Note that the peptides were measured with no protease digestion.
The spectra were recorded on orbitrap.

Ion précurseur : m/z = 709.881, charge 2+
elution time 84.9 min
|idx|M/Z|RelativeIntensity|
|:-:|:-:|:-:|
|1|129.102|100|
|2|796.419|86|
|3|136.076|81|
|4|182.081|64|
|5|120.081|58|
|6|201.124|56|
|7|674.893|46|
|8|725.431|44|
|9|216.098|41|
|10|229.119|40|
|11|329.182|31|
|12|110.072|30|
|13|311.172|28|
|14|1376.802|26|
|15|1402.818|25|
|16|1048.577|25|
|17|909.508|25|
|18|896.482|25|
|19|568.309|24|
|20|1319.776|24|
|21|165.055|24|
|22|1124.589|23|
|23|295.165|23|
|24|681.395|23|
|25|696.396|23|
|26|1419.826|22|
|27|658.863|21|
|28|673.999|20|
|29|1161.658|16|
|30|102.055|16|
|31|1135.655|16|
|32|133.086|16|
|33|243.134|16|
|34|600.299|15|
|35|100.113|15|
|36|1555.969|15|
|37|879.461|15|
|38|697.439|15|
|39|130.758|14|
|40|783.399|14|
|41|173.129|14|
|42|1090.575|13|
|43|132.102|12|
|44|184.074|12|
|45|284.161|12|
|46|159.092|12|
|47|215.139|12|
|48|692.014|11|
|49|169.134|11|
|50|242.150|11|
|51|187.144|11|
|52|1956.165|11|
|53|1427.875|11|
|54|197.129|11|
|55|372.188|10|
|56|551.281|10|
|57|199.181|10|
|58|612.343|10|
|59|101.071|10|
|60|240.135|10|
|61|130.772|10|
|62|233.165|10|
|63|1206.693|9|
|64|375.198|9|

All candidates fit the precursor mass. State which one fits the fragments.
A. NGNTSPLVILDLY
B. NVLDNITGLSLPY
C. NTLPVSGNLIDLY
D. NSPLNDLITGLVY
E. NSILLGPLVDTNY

(C)
Series b and y, matched ions: 5 for A, 1 for B, 9 for C, 1 for D and 1 for E.

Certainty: confident, 99%
Ions assigned: 136.076 (immonium Y), 182.081 (y1), 216.098 (b2), 284.161 (int. PVS), 295.165 (y2), 311.172 (b3-H2O), 329.182 (b3), 372.188 (int. SGNL), 568.309 (int. PVSGNL), 612.343 (b6), 783.399 (b8), 879.461 (b9-NH3), 896.482 (b9), 1090.575 (y10), 1124.589 (b11)